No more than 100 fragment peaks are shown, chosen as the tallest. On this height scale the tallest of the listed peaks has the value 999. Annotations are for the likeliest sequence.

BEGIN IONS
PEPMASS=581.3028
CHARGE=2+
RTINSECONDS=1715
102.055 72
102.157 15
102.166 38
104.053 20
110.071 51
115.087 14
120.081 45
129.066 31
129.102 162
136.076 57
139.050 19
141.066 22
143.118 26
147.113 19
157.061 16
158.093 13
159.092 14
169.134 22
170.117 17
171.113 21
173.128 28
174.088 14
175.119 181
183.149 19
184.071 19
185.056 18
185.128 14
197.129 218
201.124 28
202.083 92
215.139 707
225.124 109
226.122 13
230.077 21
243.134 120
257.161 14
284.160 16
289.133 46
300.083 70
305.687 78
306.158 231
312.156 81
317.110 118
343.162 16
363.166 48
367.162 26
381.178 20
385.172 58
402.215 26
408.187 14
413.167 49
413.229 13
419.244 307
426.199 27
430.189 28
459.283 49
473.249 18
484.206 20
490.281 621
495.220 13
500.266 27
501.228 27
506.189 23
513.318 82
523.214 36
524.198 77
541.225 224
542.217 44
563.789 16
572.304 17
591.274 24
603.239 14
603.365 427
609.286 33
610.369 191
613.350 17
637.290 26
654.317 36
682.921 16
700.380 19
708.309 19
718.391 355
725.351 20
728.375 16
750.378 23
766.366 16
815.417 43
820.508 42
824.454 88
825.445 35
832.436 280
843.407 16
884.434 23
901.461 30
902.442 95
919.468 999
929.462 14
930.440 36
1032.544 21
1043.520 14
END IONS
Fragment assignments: 919.468 y8+ | 215.139 a2+ | 490.281 y4+ | 603.365 y5+ | 718.391 y6+ | 419.244 y3+ | 832.436 y7+ | 306.158 y2+ | 541.225 b5-H2O+ | 175.119 y1+ | 243.134 b2+ | 317.110 internal SND | 225.124 b2-H2O+ | 902.442 y8-NH3+ | 202.083 internal SN | 312.156 b3-H2O+ | 102.055 a1+ | 289.133 y2-NH3+ | 901.461 y8-H2O+ | 173.128 internal LS-CO | 201.124 internal LS | 426.199 b4-H2O+ | 402.215 y3-NH3+ | 1032.544 y9+ | 230.077 internal ND | 104.053 Imm-M | 725.351 b7-H2O+ | 700.380 y6-H2O+ | 184.071 internal SN-H2O | 473.249 y4-NH3+ | 343.162 internal NDL | 185.128 internal LA | 174.088 internal SN-CO | 158.093 y1-NH3+
Call: ELSNDLAIMR
Estimated confidence: confident
Not ruled out: none
Mods: none; Intensity explained: 69%; Protein: Glycoside hydrolase family 57 (Amuc_1868, B2UN71); Position in protein: 199-208; Organism: Akkermansia muciniphila

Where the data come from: Sample from Akkermansia muciniphila ATCC BAA-835. Sample details: strain: MucT (ATCC BAA-835); material: cells; medium: basal medium; treatment: vehicle control; time: 12 h. Cleaved with trypsin. Setup: Orbitrap Exploris 480, HCD.